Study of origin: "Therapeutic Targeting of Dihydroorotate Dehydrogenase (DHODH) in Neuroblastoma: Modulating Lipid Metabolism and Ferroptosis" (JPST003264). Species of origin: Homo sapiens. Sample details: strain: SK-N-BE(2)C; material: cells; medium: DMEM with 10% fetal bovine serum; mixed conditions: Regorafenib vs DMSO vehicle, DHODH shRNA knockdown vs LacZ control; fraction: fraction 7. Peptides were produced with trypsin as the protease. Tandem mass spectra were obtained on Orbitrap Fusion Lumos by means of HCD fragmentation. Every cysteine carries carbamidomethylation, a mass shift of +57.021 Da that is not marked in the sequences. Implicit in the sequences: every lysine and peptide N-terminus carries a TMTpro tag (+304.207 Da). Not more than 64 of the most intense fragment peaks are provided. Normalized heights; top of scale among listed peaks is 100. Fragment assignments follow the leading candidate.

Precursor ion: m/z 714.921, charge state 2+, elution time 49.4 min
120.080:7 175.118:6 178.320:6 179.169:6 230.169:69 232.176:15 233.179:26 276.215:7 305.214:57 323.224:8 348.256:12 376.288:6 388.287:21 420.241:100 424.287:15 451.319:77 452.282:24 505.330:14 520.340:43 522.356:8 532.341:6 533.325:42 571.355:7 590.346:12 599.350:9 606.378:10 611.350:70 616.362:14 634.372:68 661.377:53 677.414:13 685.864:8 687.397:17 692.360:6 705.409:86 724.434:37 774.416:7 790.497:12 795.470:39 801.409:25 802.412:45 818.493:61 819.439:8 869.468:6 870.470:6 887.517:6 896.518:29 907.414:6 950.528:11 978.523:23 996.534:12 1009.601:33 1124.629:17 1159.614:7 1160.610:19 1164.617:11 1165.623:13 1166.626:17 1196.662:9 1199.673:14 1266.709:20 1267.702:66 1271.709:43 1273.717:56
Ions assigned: 451.319 (y1), 611.350 (y2), 724.434 (y3), 795.470 (y4), 896.518 (y5), 1009.601 (y6), 420.241 (b1), 533.325 (b2), 634.372 (b3), 705.409 (b4), 818.493 (b5), 978.523 (b6), 616.362 (b3-H2O), 687.397 (b4-H2O), 505.330 (a2), 606.378 (a3), 677.414 (a4), 790.497 (a5), 950.528 (a6), 305.214 (intact tag)
Likeliest peptide: DLTALCK - 99%
Mods: only the fixed ones
Chemical formula: C50[13C]14H111N11[15N]4O18S
Monoisotopic mass: 1427.8303 Da
Cleavages seen: 6 of 6
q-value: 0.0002
From protein: Lysine-specific histone demethylase 1A (KDM1A, O60341)
Order not fixed by the main ion series: none